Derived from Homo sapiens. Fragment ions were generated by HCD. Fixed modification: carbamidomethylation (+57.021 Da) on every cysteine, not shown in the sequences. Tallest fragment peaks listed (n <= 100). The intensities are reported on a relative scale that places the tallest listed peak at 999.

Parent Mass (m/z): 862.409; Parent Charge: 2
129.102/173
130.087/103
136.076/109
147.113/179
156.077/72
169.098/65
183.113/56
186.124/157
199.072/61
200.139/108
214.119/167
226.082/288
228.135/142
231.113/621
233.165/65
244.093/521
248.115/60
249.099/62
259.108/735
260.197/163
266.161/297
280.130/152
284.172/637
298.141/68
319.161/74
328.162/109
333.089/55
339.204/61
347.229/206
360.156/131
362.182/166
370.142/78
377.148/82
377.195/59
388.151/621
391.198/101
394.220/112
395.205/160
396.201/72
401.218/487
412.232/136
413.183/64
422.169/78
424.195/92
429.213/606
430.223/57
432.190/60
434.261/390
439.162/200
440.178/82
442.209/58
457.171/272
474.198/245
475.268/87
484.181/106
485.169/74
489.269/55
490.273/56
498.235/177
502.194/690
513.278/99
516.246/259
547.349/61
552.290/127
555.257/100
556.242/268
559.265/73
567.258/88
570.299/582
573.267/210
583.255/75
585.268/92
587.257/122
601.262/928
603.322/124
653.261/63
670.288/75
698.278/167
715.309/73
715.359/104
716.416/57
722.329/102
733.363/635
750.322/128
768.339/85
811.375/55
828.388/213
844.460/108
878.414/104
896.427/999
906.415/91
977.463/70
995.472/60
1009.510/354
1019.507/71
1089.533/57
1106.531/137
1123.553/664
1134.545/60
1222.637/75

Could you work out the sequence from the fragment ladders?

Precursor neutral mass is 1722.803 Da (m/z 862.409, charge state 2+).

Series: y; read from: C-terminus; start: water plus a proton (19.018):
y1 147.113: +128.095 = K
y2 284.172: +137.059 = H
y3 412.232: +128.060 = Q
y4 513.278: +101.046 = T
y5 570.299: +57.021 = G
y6 733.363: +163.064 = Y
y7 896.427: +163.064 = Y
y8 1009.510: +113.083 = L/I
y9 1123.553: +114.043 = N
MH+ exceeds the last y ion by 600.26, corresponding to an open gap

Reading the b ions from the N-terminus, with a proton (1.007) as the start:
b2 259.108: +258.101 = a gap consistent with E + E
b3 388.151: +129.043 = E
b4 502.194: +114.043 = N
b5 601.262: +99.068 = V
b6 715.309: +114.047 = N
b7 828.388: +113.079 = L/I

These singly charged ions give only part of the sequence: <258.101>ENVNLYYGTQHK. L = Leu or Ile.

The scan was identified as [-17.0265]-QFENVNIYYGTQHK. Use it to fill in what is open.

The gap of 258.101 is [-17.0265]-QF, calculated 258.100.
The whole peptide comes to 1722.800 Da, against 1722.803 measured.

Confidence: near certain, 99%
Labelled peaks: 147.113: y1 +K, 284.172: y2 +H, 412.232: y3 +Q, 513.278: y4 +T, 570.299: y5 +G, 733.363: y6 +Y, 896.427: y7 +Y, 1009.510: y8 +I, 1123.553: y9 +N, 259.108: b2 +[-17.0265]-QF, 388.151: b3 +E, 502.194: b4 +N, 601.262: b5 +V, 715.309: b6 +N, 828.388: b7 +I, 129.102: y1-H2O, 130.087: y1-NH3, 266.161: y2-H2O, 394.220: y3-H2O, 395.205: y3-NH3, 552.290: y5-H2O, 715.359: y6-H2O, 878.414: y7-H2O, 1106.531: y9-NH3, 370.142: b3-H2O, 484.181: b4-H2O, 485.169: b4-NH3, 583.255: b5-H2O, 698.278: b6-NH3, 231.113: a2, 360.156: a3, 474.198: a4, 573.267: a5, 186.124: internal-NV-CO, 200.139: internal-NI-CO, 214.119: internal-NV, 226.082: internal-EN-H2O, 228.135: internal-NI, 244.093: internal-EN, 328.162: internal-NVN, 391.198: internal-NIY, 424.195: internal-GTQH, 136.076: imm(Y)